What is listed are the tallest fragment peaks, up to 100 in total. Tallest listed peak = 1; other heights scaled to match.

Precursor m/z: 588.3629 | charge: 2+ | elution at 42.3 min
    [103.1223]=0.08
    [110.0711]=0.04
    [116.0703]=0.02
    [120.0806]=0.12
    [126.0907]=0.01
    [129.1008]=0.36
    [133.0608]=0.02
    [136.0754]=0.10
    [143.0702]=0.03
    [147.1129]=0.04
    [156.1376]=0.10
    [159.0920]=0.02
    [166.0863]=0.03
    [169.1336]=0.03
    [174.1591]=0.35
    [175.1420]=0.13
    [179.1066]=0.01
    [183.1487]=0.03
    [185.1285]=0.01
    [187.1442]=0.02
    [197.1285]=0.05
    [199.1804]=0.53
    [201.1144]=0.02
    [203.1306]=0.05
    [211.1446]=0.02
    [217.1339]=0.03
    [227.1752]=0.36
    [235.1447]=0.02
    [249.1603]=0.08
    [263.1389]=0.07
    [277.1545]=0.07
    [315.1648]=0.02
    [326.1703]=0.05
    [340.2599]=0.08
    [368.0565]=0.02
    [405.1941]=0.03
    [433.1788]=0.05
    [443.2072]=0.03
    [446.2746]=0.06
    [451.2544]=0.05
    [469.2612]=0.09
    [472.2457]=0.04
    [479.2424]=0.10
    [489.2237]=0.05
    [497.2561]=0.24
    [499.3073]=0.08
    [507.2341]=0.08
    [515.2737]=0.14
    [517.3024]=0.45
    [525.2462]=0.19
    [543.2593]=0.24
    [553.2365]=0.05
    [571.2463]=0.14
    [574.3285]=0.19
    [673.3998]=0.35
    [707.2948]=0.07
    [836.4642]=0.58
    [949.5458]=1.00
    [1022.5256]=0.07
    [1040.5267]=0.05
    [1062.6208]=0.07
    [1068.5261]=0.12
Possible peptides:
- IILYVQSIAR: 98%
Modified residues: none | Formula: C55H94N14O14 | Theoretical neutral mass: 1174.7074 Da | Explained intensity: 47% | Bonds covered: 6 of 9 | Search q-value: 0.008 | Measured neutral mass: 1174.711 Da
Peak annotations: imm Y at 136.0754, int(IA) at 185.1285, a2+ at 199.1804, b2+ at 227.1752, int(YV-CO) at 235.1447, int(LY-CO) at 249.1603, int(YV) at 263.1389, int(LY) at 277.1545, int(VQS) at 315.1648, b3+ at 340.2599, y4+ at 446.2746, y5+ at 574.3285, y6+ at 673.3998, y7+ at 836.4642, y8+ at 949.5458, y9+ at 1062.6208

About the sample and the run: Proteolytic enzyme: trypsin.